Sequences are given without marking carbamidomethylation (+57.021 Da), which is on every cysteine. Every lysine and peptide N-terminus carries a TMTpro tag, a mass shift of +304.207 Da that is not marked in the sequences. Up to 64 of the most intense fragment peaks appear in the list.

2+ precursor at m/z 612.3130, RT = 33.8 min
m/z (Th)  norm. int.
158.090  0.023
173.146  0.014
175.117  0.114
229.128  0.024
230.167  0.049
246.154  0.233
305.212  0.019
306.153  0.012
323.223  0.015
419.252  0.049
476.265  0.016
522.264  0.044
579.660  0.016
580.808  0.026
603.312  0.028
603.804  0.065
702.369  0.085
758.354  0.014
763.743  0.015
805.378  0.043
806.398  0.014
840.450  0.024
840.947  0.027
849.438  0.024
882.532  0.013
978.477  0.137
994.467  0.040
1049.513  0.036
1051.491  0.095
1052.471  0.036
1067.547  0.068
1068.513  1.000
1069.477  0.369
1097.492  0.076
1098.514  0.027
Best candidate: NGPEFEAR
Reliability: 0.99
Modifications: only the fixed ones | Elemental formula: C47[13C]7H83N13[15N]2O17 | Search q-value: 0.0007 | Measured neutral mass: 1222.611 Da | Residues whose order the peaks leave open: G2-E4
What each peak is:
175.12 → y1
246.15 → y2
522.26 → y4
805.38 → y7
419.25 → b1
702.37 → b4
849.44 → b5
978.48 → b6
1049.51 → b7
158.09 → y1-NH3
229.13 → y2-NH3
603.31 → precursor-H2O^2+
603.80 → precursor-NH3^2+
305.21 → tag ion

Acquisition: The study covers Homo sapiens and Bos taurus. The sample: strain: Expi293; material: cell line tryptic peptides; treatment: Tris quench. Proteolytic enzyme: trypsin. Fragmentation by HCD; spectra measured on Orbitrap Ascend.